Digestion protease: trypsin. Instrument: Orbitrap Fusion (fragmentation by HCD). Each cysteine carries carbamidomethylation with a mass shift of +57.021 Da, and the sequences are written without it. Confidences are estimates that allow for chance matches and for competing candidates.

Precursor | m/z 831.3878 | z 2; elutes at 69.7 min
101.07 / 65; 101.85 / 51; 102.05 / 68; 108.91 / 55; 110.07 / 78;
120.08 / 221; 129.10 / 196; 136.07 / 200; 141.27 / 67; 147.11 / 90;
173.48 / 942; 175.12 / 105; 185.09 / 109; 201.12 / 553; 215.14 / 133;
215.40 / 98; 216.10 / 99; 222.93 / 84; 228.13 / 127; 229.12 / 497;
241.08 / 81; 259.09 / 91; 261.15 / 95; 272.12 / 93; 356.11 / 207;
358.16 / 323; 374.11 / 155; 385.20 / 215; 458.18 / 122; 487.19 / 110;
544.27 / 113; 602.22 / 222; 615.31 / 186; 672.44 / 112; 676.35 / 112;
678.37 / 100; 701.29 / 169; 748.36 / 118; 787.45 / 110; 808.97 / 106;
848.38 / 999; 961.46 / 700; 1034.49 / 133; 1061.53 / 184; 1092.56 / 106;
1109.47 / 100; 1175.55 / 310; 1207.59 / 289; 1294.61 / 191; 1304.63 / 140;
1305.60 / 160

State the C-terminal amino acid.
Lysine, K.

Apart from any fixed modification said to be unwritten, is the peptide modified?
Negative.

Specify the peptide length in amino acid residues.
15 residues.

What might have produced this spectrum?
DLEEDVIGDTSGHFK, very strong

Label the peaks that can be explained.
102.05 = imm(E) | 110.07 = imm(H) | 120.08 = imm(F) | 129.10 = y(1)-H2O | 147.11 = y(1) | 201.12 = a(2) | 229.12 = b(2) | 241.08 = int(EE-H2O) | 259.09 = int(EE) | 356.11 = int(EED-H2O) | 358.16 = b(3) | 374.11 = int(EED) | 385.20 = int(DVIG) | 602.22 = b(5) | 701.29 = b(6) | 848.38 = y(8) | 961.46 = y(9) | 1175.55 = y(11)

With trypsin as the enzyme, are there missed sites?
No missed sites.